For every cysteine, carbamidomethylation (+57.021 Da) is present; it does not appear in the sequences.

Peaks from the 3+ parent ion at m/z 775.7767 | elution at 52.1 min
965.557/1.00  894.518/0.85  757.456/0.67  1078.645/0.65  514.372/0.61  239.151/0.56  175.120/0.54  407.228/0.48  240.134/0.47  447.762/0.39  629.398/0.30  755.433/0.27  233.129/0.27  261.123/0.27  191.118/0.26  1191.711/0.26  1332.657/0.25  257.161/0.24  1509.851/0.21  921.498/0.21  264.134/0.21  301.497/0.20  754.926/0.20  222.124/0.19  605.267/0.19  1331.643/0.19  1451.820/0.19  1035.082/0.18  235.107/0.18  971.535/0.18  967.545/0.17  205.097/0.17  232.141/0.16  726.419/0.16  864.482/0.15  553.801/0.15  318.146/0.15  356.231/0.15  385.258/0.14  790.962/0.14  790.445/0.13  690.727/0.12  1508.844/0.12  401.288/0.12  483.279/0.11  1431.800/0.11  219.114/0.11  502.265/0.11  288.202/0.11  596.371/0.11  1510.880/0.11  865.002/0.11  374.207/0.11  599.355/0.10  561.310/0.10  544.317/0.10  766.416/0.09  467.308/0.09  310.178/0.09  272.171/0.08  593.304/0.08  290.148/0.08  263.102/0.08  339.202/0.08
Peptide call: KQKVDFAGPYLLAHQDLLIR [very high]
Modified residues: none | Calculated mass: 2324.3005 Da | Explained intensity: 73% | Precursor neutral mass: 2324.308 Da
Peak assignments: 175.120: y1, 191.118: int(FA-CO), 219.114: int(FA), 233.129: int(PY-CO), 235.107: int(DF-CO), 239.151: b2-H2O, 240.134: b2-NH3, 257.161: b2, 261.123: int(PY), 263.102: int(DF), 288.202: y2, 318.146: int(GPY), 356.231: int(QKV), 374.207: int(PYL), 385.258: b3, 401.288: y3, 447.762: y7 2+, 483.279: y8 2+, 514.372: y4, 596.371: y10 2+, 599.355: b5, 629.398: y5, 726.419: y12 2+, 754.926: y13 2+, 755.433: y13 2+ M+1, 757.456: y6, 790.445: y14 2+, 894.518: y7, 921.498: y16 2+, 965.557: y8, 971.535: b9, 1035.082: y18 2+, 1078.645: y9, 1191.711: y10, 1431.800: b13, 1451.820: y12, 1508.844: y13, 1509.851: y13 M+1

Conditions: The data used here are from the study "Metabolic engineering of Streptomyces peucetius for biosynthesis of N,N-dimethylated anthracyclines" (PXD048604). The sample under study is from Streptomyces peucetius subsp. caesius. The digesting enzyme was trypsin. The measurements used Q Exactive HF as the mass spectrometer and HCD for fragmentation.